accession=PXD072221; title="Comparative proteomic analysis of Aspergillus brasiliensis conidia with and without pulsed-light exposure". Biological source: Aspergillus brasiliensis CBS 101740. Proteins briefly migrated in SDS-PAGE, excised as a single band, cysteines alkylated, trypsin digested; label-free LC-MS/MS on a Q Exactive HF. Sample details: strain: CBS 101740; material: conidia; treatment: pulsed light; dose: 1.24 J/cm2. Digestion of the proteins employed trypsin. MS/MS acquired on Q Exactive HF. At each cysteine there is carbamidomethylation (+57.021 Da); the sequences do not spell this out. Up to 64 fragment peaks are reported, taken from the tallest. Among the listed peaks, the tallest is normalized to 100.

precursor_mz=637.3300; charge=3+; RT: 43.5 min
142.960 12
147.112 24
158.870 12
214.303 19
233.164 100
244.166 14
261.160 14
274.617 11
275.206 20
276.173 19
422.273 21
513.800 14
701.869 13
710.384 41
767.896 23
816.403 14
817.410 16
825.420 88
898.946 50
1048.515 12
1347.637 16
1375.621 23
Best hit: LFDDLGRDNSGNIAFKK
Confidence in the match: 0.99
Formula: C84H132N24O27; Calculated monoisotopic mass: 1908.9694 Da; Mass error: -0.6 ppm; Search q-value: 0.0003; From protein: Uncharacterized protein (ASPBRDRAFT_119451, A0A1L9USW0); Protein positions: 463-479; Taxon: Aspergillus brasiliensis; Precursor neutral mass: 1908.968 Da; Order not fixed by the main ion series: L5-R7, D8-A14
Fragment ions: 147.112 is y1; 233.164 is a2; 261.160 is b2; 275.206 is y2; 422.273 is y3; 701.869 is y13-NH3 2+; 710.384 is y13 2+; 767.896 is y14 2+; 816.403 is y15-H2O 2+; 817.410 is b7; 825.420 is y15 2+; 898.946 is y16 2+